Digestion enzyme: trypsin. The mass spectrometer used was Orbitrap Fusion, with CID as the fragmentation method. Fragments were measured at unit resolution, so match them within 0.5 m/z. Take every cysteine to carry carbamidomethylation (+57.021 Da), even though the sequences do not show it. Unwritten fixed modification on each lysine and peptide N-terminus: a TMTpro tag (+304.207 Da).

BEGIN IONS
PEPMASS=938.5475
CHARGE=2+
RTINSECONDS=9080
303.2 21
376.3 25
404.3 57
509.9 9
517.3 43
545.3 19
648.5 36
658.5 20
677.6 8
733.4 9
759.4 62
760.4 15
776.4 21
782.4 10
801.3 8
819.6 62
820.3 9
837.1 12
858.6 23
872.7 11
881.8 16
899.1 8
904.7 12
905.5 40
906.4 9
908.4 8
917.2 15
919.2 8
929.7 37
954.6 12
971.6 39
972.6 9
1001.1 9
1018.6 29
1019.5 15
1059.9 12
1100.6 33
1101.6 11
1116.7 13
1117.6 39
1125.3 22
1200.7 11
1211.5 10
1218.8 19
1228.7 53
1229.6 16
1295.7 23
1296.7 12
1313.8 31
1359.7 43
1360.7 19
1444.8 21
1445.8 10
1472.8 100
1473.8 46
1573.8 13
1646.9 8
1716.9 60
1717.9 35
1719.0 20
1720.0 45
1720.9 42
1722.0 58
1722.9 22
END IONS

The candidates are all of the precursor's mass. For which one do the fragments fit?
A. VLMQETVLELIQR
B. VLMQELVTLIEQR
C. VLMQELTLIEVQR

B, which is VLMQELVTLIEQR. b and y ions that find a matching peak: 14 for A, 20 for B and 14 for C.

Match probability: 99%
Fragment matches: {"303.2": "y2", "376.3": "a1", "404.3": "b1", "517.3": "b2", "545.3": "y4", "648.5": "b3", "658.5": "y5", "759.4": "y6", "760.4": "y6 M+1", "776.4": "b4", "858.6": "y7", "905.5": "b5", "906.4": "b5 M+1", "929.7": "parent-H2O^2", "954.6": "y8-NH3", "971.6": "y8", "972.6": "y8 M+1", "1018.6": "b6", "1019.5": "b6 M+1", "1100.6": "y9", "1101.6": "y9 M+1", "1117.6": "b7", "1200.7": "b8-H2O", "1218.8": "b8", "1228.7": "y10", "1229.6": "y10 M+1", "1313.8": "b9-H2O", "1359.7": "y11", "1360.7": "y11 M+1", "1444.8": "b10", "1445.8": "b10 M+1", "1472.8": "y12", "1473.8": "y12 M+1", "1573.8": "b11"}